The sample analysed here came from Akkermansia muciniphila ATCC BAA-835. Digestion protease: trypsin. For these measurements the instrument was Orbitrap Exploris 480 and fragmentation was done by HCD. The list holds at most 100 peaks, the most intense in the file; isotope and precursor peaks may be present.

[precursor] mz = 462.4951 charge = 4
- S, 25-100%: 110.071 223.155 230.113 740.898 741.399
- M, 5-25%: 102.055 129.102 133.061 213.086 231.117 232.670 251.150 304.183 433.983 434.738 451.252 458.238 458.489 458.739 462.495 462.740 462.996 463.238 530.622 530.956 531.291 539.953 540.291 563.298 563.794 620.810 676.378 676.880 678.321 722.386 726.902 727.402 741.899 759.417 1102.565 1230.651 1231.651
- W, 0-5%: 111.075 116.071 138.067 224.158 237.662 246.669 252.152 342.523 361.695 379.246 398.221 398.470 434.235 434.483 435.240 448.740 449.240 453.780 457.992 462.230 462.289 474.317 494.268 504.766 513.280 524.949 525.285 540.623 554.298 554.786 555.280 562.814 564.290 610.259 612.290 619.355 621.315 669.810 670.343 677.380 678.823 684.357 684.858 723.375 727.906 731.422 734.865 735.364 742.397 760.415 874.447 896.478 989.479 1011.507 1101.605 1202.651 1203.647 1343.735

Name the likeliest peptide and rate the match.
HIKLDDFRVINEHPN (firm)

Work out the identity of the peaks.
133.06 y1, 230.11 y2, 610.26 y5, 563.30 y9++, 620.81 y10++, 678.32 y11++, 734.87 y12++, 251.15 b2, 379.25 b3, 246.67 b4++, 304.18 b5++, 722.39 b6, 361.70 b6++, 513.28 b8++, 342.52 b8+++, 562.81 b9++, 619.36 b10++, 676.38 b11++, 451.25 b11+++, 740.90 b12++, 494.27 b12+++, 539.95 b13+++, 213.09 y2-NH3, 554.79 y9-NH3++, 612.29 y10-NH3++, 669.81 y11-NH3++, 474.32 b4-H2O, 237.66 b4-H2O++, 504.77 b8-NH3++, 554.30 b9-NH3++, 223.16 a2, 457.99 prec-H2O++++, 458.24 prec-NH3++++, 462.50 prec++++, 102.06 imm E, 110.07 imm H, 111.08 imm H 13C, 224.16 a2 13C, 231.12 y2 13C, 252.15 b2 13C, 458.49 prec-NH3++++ 13C, 458.74 prec-NH3++++ 13C2, 540.29 b13+++ 13C, 540.62 b13+++ 13C2, 621.32 y10++ 13C, 676.88 b11++ 13C, 677.38 b11++ 13C2, 678.82 y11++ 13C, 735.36 y12++ 13C, 741.40 b12++ 13C, 741.90 b12++ 13C2, 742.40 b12++ 13C3

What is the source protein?
Uncharacterized protein (Amuc_0326, B2UMW0), residues 357 to 371.

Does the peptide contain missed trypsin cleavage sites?
It contains 2, located after K3 and R8.

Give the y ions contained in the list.
y1, y2, y5, y9, y10, y11 and y12.

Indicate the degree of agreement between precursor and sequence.
A theoretical m/z of 462.4944 puts the error at +1.5 ppm.